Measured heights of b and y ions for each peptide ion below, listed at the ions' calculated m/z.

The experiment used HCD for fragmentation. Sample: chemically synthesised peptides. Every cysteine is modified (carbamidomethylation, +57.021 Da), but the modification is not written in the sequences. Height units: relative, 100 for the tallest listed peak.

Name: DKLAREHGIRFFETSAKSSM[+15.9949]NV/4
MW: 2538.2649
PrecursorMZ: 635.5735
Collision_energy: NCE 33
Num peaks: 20
118.086 64 y1
232.129 32 y2
244.129 54 b2
357.213 24 b3
425.730 22 b7++
454.241 12 b8++
533.951 25 b13+++
567.634 26 b14+++
596.644 29 b15+++
620.323 39 b16+++
713.394 17 b6
721.043 33 b19+++
728.360 45 y19+++
766.055 100 y20+++
770.055 73 b20+++
800.423 48 b13++
850.947 36 b14++
894.463 39 b15++
929.982 83 b16++
994.029 37 b17++

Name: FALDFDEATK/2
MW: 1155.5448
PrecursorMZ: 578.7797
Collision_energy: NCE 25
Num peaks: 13
147.113 16 y1
219.113 100 b2
248.160 4 y2
332.197 11 b3
447.224 11 b4
448.240 7 y4
469.727 25 y8++
505.245 4 y9++
563.267 13 y5
710.336 38 y6
825.362 64 y7
938.447 89 y8
1009.484 21 y9

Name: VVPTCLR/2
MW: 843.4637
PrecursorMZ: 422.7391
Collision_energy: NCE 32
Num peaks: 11
175.119 22 y1
199.144 13 b2
275.144 1 y4++
288.203 3 y2
323.671 53 y5++
373.205 1 y6++
448.234 21 y3
549.281 52 y4
557.275 1 b5
646.334 100 y5
745.403 1 y6